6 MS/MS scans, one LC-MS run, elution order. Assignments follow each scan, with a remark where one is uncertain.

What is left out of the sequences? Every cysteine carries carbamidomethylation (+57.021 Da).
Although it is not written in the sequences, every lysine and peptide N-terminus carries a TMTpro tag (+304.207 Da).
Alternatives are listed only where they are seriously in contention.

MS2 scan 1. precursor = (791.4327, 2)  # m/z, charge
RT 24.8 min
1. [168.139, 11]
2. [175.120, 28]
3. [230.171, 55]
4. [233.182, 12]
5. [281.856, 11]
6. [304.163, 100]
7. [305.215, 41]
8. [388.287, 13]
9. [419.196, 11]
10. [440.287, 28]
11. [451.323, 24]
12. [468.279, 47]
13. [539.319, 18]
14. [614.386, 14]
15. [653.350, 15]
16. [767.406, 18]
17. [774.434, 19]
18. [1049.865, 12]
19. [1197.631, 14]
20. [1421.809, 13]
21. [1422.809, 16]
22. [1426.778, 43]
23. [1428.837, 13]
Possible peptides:
1. YANNSNYK	95%
Elemental formula: C58[13C]14H110N14[15N]4O21
Marked peaks: 305.215 (intact tag) | 440.287 (a1) | 451.323 (y1) | 468.279 (b1) | 539.319 (b2) | 614.386 (y2) | 767.406 (b4)

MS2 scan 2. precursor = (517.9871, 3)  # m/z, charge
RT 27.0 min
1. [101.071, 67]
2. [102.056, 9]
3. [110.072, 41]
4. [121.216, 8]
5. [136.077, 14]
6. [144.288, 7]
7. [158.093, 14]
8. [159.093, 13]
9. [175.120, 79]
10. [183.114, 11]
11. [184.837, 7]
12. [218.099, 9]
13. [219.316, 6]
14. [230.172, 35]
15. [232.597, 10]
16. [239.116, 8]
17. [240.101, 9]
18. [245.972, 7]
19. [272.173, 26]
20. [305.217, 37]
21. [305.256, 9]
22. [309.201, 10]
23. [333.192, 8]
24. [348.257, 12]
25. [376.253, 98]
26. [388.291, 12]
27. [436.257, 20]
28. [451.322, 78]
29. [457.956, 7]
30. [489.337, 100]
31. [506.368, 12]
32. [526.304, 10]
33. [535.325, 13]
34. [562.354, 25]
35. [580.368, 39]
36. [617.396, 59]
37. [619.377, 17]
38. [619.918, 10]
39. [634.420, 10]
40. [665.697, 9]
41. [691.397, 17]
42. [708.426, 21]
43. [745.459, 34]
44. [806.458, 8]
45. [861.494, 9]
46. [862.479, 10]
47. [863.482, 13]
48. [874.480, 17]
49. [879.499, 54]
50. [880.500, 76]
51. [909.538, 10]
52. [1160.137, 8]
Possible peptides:
1. AIQQVQEK	98%
Elemental formula: C56[13C]14H120N14[15N]4O20
Marked peaks: 101.071 (immonium Q) | 102.056 (immonium E) | 305.217 (intact tag) | 348.257 (a1) | 376.253 (b1) | 451.322 (y1) | 489.337 (b2) | 562.354 (y2-H2O) | 580.368 (y2) | 617.396 (b3) | 691.397 (y3-NH3) | 708.426 (y3) | 745.459 (b4)

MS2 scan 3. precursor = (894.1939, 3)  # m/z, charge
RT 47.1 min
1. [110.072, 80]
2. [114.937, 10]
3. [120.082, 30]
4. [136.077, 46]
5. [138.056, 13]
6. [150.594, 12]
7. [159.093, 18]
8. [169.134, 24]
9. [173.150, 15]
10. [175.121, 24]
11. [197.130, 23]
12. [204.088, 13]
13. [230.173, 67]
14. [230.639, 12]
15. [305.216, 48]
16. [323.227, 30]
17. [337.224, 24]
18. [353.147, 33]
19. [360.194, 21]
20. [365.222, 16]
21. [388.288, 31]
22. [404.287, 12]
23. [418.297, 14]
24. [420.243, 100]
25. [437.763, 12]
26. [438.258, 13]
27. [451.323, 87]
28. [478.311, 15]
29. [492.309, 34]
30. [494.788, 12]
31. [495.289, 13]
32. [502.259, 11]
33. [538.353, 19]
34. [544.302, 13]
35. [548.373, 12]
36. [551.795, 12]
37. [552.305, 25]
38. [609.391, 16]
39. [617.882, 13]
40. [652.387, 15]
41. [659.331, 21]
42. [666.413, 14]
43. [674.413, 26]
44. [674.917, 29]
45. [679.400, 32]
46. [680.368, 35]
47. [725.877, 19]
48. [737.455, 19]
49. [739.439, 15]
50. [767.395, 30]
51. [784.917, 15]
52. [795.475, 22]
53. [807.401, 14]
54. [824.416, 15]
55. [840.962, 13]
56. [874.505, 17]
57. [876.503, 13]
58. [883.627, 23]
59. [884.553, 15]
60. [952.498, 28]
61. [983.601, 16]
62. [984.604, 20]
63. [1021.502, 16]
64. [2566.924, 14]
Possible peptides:
1. DPYSGQSVSLFQALKK	85%
Elemental formula: C104[13C]21H201N23[15N]6O34
Marked peaks: 120.082 (immonium F) | 136.077 (immonium Y) | 305.216 (intact tag) | 420.243 (b1) | 451.323 (y1) | 680.368 (b3) | 767.395 (b4) | 824.416 (b5) | 883.627 (y2) | 1021.502 (b7-H2O)

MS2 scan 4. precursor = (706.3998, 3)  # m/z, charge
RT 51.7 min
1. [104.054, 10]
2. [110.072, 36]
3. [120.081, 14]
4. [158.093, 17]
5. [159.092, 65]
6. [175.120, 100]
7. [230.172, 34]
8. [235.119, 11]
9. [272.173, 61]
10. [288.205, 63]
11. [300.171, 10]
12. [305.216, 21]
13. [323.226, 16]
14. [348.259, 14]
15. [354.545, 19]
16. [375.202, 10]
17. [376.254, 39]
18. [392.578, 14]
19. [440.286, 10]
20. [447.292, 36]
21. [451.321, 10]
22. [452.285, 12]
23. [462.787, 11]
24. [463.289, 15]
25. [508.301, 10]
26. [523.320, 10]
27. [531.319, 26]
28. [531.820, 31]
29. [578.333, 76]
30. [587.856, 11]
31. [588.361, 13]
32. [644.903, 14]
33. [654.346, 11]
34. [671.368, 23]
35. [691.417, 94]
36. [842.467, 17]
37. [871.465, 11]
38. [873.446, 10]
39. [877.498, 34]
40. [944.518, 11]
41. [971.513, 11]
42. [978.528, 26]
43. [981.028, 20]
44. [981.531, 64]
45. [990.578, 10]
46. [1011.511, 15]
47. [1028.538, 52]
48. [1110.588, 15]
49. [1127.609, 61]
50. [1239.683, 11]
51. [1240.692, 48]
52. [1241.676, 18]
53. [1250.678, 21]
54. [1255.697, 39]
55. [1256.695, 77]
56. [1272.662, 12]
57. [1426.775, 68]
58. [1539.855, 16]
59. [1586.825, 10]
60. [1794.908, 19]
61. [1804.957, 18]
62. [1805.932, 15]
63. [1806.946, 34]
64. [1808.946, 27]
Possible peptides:
1. ANTVPPRDHPGAATPRR	30%
Marked peaks: 110.072 (immonium H) | 158.093 (y1-NH3) | 175.120 (y1) | 305.216 (intact tag) | 348.259 (a1) | 376.254 (b1) | 578.333 (b8²⁺) | 871.465 (y16²⁺) | 944.518 (y9-H2O)

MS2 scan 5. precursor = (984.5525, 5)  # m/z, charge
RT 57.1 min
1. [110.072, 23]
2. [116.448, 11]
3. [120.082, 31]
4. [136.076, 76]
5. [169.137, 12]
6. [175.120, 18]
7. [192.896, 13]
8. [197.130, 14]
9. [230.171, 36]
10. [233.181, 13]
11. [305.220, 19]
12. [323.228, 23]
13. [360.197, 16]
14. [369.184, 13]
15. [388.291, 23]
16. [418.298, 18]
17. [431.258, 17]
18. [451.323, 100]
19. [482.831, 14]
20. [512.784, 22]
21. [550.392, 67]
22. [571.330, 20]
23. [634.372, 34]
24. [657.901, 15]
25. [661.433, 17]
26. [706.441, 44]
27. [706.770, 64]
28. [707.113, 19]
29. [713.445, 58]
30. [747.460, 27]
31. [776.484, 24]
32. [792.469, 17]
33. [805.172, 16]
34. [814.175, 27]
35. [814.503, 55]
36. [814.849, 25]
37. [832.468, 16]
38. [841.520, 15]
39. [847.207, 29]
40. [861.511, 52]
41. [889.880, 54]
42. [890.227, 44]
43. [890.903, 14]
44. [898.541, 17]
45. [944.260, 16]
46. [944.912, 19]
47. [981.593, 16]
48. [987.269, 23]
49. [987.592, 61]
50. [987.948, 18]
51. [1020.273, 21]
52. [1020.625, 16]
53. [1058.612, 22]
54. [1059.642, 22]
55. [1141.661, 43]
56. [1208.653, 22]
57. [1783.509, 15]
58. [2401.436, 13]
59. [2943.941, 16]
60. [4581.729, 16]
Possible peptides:
1. LNKPFLFDTKPLIVQYEVNFQNGIECGGAYVK	98%
Elemental formula: C204[13C]28H361N45[15N]8O60S
Marked peaks: 120.082 (immonium F) | 136.076 (immonium Y) | 418.298 (b1) | 451.323 (y1) | 482.831 (b3²⁺) | 550.392 (y2) | 661.433 (b6²⁺) | 706.441 (b10³⁺) | 706.770 (b10³⁺+i) | 713.445 (y3) | 776.484 (b12³⁺) | 792.469 (b8²⁺) | 814.175 (b13³⁺) | 814.503 (b13³⁺+i) | 841.520 (y5) | 847.207 (b14³⁺) | 889.880 (b15³⁺) | 898.541 (y6) | 944.260 (b16³⁺) | 987.269 (b17³⁺) | 1020.273 (b18³⁺)

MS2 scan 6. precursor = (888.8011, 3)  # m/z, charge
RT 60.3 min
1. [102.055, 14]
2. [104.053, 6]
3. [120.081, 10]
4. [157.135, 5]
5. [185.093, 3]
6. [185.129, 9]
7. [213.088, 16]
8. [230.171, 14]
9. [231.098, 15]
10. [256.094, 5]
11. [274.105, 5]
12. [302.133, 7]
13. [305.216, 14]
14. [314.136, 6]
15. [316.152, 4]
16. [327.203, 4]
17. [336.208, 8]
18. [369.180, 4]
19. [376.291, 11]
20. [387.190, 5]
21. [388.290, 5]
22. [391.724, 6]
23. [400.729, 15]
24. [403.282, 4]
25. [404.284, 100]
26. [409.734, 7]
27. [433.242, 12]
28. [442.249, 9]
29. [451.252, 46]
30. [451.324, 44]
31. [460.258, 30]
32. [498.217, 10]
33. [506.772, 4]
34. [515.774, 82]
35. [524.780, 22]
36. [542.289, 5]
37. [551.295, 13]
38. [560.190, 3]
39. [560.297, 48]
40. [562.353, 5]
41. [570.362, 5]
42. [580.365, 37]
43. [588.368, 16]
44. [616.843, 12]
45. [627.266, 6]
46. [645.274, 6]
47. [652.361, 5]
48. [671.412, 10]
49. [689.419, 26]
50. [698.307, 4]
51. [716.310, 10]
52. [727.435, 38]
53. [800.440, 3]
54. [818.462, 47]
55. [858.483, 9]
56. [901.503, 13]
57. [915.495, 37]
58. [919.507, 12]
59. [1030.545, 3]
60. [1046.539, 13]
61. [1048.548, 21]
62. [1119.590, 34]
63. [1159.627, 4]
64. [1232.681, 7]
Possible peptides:
1. VPSTETEALASNLMGMFEK selected as M+1	90%
Elemental formula: C104[13C]14H193N23[15N]4O37S2
Marked peaks: 102.055 (immonium E) | 104.053 (immonium M) | 120.081 (immonium F) | 157.135 (internal AL-CO) | 185.093 (internal PS) | 185.129 (internal AL) | 213.088 (internal TE-H2O) | 231.098 (internal TE) | 305.216 (intact tag) | 376.291 (a1) | 404.284 (b1) | 451.324 (y1) | 562.353 (y2-H2O) | 570.362 (b3-H2O) | 580.365 (y2) | 588.368 (b3) | 645.274 (internal PSTETE) | 671.412 (b4-H2O) | 689.419 (b4) | 727.435 (y3) | 800.440 (b5-H2O) | 818.462 (b5) | 858.483 (y4) | 901.503 (b6-H2O) | 915.495 (y5) | 919.507 (b6) | 1030.545 (b7-H2O) | 1046.539 (y6) | 1048.548 (b7) | 1119.590 (b8) | 1159.627 (y7) | 1232.681 (b9)

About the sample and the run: The sample was taken from Mus musculus. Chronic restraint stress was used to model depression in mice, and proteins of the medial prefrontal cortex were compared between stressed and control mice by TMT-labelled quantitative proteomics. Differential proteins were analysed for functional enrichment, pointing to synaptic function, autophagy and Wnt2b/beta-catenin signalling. Sample details: material: medial prefrontal cortex. Protein cleavage by trypsin. MS/MS acquired on Orbitrap Fusion Lumos.